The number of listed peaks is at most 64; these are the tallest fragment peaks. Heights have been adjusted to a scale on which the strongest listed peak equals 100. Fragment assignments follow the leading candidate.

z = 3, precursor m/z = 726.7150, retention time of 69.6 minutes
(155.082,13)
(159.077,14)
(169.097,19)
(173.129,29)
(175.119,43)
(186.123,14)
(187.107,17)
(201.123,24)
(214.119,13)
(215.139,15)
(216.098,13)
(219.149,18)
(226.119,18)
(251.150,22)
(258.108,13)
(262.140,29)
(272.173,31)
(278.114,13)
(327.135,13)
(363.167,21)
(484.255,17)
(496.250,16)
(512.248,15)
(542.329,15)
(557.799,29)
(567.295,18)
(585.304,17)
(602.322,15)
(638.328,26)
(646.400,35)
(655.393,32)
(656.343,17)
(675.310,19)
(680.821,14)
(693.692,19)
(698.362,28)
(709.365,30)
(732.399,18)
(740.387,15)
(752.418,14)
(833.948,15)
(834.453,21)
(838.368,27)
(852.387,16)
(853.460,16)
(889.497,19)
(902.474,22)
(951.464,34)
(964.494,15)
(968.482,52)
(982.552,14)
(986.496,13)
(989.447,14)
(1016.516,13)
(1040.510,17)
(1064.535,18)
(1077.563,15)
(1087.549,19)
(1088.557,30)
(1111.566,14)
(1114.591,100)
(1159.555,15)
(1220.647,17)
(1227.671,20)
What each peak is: y2+ = 262.140, y6+ = 732.399, y9+ = 1114.591, y9++ = 557.799, y10+ = 1227.671, y12++ = 752.418, y13++ = 833.948, y17+++ = 693.692, b2+ = 187.107, b5+ = 512.248, b6+ = 675.310, b7+ = 838.368, b8+ = 951.464, b9+ = 1064.535, b15++ = 902.474, b17++ = 1016.516, b2-H2O+ = 169.097, a5+ = 484.255, y13++ iso1 = 834.453
Best hit: VSSTHYYLLPERPPYLDK
Match probability: 99%
Formula: C102H152N24O29; Precursor mass error: +3.4 ppm; Explained intensity: 34%; Bonds covered: 11 of 17; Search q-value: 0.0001; From protein: ERBB receptor feedback inhibitor 1 (ERRFI1, Q9UJM3); Neutral mass: 2177.123 Da

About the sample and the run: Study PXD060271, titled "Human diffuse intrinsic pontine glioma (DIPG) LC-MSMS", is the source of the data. Sampled organism(s): Homo sapiens. Experimental condition: material: cells; extract: anti-Flag immunoprecipitation. The protease here was trypsin. Fragmentation by HCD; spectra measured on Q Exactive HF.